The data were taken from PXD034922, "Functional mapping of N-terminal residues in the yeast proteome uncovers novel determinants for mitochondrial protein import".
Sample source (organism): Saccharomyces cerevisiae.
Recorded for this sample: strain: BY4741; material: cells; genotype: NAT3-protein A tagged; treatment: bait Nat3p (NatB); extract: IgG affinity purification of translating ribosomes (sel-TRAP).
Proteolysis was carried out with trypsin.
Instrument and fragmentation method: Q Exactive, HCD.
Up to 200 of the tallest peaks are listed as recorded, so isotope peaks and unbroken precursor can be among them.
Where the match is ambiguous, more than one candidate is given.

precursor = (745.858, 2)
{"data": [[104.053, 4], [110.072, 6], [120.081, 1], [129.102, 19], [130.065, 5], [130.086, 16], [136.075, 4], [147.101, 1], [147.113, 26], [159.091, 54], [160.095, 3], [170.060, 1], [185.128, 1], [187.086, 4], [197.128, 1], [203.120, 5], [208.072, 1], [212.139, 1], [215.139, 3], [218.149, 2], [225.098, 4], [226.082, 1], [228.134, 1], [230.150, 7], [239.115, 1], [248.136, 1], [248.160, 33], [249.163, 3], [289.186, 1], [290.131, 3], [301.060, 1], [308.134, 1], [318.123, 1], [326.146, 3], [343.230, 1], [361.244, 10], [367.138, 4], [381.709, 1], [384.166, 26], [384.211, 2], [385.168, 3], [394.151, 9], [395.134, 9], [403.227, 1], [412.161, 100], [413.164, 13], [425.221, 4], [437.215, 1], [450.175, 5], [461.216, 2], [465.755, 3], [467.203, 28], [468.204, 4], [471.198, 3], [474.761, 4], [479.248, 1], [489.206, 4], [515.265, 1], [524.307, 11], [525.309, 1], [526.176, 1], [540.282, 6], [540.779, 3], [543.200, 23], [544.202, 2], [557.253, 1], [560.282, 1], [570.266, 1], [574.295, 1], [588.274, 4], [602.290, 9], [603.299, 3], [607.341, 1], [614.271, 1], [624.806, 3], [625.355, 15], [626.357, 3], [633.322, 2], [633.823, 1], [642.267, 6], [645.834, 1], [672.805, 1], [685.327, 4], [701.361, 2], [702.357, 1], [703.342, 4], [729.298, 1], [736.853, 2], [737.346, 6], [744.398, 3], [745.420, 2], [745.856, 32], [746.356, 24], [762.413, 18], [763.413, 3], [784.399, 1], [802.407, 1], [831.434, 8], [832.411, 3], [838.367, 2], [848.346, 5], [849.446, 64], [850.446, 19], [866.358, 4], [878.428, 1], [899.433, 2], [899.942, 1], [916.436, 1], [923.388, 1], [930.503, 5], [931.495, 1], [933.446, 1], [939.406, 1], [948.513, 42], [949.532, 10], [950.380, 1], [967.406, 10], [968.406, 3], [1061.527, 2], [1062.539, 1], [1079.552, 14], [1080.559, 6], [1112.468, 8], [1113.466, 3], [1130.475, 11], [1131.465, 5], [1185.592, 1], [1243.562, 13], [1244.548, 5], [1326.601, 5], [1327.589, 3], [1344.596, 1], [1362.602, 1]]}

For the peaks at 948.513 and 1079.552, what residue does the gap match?
That is a gap of 131.039, so it matches methionine (M) (residue mass 131.040).

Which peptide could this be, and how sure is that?
- [Gln->pyro-Glu]-QNWMVSHTYLTK - 0.99

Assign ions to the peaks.
147.11 = y1 | 248.16 = y2 | 361.24 = y3 | 524.31 = y4 | 625.36 = y5 | 762.41 = y6 | 381.71 = y6 2+ | 849.45 = y7 | 425.22 = y7 2+ | 948.51 = y8 | 474.76 = y8 2+ | 1079.55 = y9 | 540.28 = y9 2+ | 633.32 = y10 2+ | 226.08 = b2 | 412.16 = b3 | 543.20 = b4 | 642.27 = b5 | 729.30 = b6 | 866.36 = b7 | 967.41 = b8 | 1130.48 = b9 | 1243.56 = b10 | 1344.60 = b11 | 672.81 = b11 2+ | 129.10 = y1-H2O | 130.09 = y1-NH3 | 230.15 = y2-H2O | 343.23 = y3-H2O | 607.34 = y5-H2O | 831.43 = y7-H2O | 832.41 = y7-NH3 | 930.50 = y8-H2O | 931.50 = y8-NH3 | 465.76 = y8-H2O 2+ | 624.81 = y10-NH3 2+ | 208.07 = b2-H2O | 394.15 = b3-H2O | 395.13 = b3-NH3 | 526.18 = b4-NH3 | 848.35 = b7-H2O | 950.38 = b8-NH3 | 1112.47 = b9-H2O | 1326.60 = b11-H2O | 384.17 = a3 | 614.27 = a5 | 838.37 = a7 | 736.85 = parent-H2O 2+ | 737.35 = parent-NH3 2+ | 745.86 = parent 2+ | 197.13 = LT-H2O internal | 215.14 = LT internal | 225.10 = SH internal | 239.12 = HT internal | 308.13 = SHT-H2O internal | 326.15 = SHT internal | 479.25 = TYLT internal | 489.21 = SHTY internal | 104.05 = immonium M | 110.07 = immonium H | 136.08 = immonium Y | 159.09 = immonium W | 160.10 = immonium W isotope | 249.16 = y2 isotope | 385.17 = a3 isotope | 413.16 = b3 isotope | 525.31 = y4 isotope | 540.78 = y9 2+ isotope | 544.20 = b4 isotope | 626.36 = y5 isotope | 633.82 = y10 2+ isotope | 746.36 = parent 2+ isotope | 763.41 = y6 isotope | 850.45 = y7 isotope | 968.41 = b8 isotope | 1080.56 = y9 isotope | 1113.47 = b9-H2O isotope

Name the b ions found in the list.
b2, b3, b4, b5, b6, b7, b8, b9, b10 and b11.

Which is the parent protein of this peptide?
N-terminal acetyltransferase B complex subunit MDM20 (MDM20, Q12387), residues 698 to 709.

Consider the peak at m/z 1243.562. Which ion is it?
m/z 1243.562 is b10: the first 10 residues (QNWMVSHTYL), charge 1+.